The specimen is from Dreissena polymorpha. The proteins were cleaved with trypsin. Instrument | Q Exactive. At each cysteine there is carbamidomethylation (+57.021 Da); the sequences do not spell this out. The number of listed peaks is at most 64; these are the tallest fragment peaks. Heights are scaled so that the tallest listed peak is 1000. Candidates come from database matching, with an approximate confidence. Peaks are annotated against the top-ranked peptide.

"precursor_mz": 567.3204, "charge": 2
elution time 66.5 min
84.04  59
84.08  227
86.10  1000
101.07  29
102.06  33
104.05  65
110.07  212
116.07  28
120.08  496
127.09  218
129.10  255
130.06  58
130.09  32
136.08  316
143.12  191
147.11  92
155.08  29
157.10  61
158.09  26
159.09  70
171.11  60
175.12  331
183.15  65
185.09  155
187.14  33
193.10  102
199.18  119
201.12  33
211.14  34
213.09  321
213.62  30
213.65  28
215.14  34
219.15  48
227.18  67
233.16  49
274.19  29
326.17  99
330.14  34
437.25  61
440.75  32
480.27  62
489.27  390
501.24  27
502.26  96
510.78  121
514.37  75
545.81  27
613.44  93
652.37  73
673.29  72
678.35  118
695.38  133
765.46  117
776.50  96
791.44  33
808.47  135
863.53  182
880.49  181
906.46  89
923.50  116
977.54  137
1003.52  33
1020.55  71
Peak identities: 175.12 (y1 +R); 274.19 (y2 +V); 437.25 (y3 +Y); 695.38 (y5 +SK[Carbamyl]); 808.47 (y6 +L); 923.50 (y7 +D); 1020.55 (y8 +P); 510.78 (y8(2+)); 211.14 (b2 +IP); 326.17 (b3 +D); 158.09 (y1-NH3); 678.35 (y5-NH3); 791.44 (y6-NH3); 906.46 (y7-NH3); 1003.52 (y8-NH3); 502.26 (y8-NH3(2+)); 183.15 (a2); 86.10 (imm. L/I); 136.08 (imm. Y)
Peptide matches:
1. IPDLSK[Carbamyl]YVR	high, 90%
Mods: carbamylation on K6 | Chemical formula: C51H84N14O15 | Precursor error: +1.9 ppm | Share of listed intensity explained: 38% | Precursor neutral mass: 1132.626 Da | Residues whose order the peaks leave open: S5-K6